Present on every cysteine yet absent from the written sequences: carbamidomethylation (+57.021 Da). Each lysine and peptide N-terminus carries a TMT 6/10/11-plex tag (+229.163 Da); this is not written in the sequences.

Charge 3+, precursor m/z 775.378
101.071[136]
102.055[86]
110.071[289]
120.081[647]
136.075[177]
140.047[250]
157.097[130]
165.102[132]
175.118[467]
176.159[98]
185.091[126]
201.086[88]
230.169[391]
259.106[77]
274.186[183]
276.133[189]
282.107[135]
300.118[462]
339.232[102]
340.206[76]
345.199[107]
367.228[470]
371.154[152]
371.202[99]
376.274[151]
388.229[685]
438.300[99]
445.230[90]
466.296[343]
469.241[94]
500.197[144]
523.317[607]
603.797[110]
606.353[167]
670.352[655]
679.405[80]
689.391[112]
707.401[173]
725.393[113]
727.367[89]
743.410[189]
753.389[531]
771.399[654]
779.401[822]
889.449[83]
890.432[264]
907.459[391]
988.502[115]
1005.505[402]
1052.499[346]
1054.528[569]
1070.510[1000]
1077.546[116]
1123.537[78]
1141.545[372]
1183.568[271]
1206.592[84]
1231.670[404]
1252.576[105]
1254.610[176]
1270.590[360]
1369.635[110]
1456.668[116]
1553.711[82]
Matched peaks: {"y1 +R": 175.12, "y2 +V": 274.19, "y3 +N": 388.23, "y6 +YLD": 779.40, "y7 +Q": 907.46, "y8 +F": 1054.53, "y9 +E": 1183.57, "y10 +A": 1254.61, "y11 +D": 1369.64, "y12 +S": 1456.67, "y13 +P": 1553.71, "b1 +H": 367.23, "b2 +V": 466.30, "b3 +G": 523.32, "b4 +M(ox)": 670.35, "b5 +T": 771.40, "b8 +PSD": 1070.51, "b9 +A": 1141.55, "b10 +E": 1270.59, "y3-17": 371.20, "y7-18": 889.45, "y7-17": 890.43, "y7-18^2+": 445.23, "b4-64": 606.35, "b5-64": 707.40, "b5-18": 753.39, "b7-18^2+": 469.24, "b8-18": 1052.50, "b9-64": 1077.55, "b9-18": 1123.54, "b10-64": 1206.59, "b10-18": 1252.58, "a1": 339.23, "a2": 438.30, "internal VG": 157.10, "internal PS": 185.09, "internal AE": 201.09, "internal FQ": 276.13, "internal PSD-18": 282.11, "internal PSD": 300.12, "internal PSDA": 371.15, "internal PSDAE": 500.20, "imm Q": 101.07, "imm E": 102.06, "imm H": 110.07, "imm F": 120.08, "imm Y": 136.08, "whole tag": 230.17}
Possible peptides:
1. HVGM(ox)TPSDAEFQYLDNVR (confidence 99%)
Mods: oxidation on M4
Monoisotopic mass: 2323.1106 Da
Matched intensity: 85%
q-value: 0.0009
Protein: FERM domain-containing protein (NEMVEDRAFT_v1g176215, A7T1E3)
Residues: 173-190
Species: Nematostella vectensis
Neutral mass: 2323.112 Da

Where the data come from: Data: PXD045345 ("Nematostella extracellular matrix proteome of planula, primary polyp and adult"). The sample originates from Nematostella vectensis. Sample conditions: material: decellularized mesoglea (extracellular matrix). Protein cleavage by trypsin. Spectrometer: Q Exactive.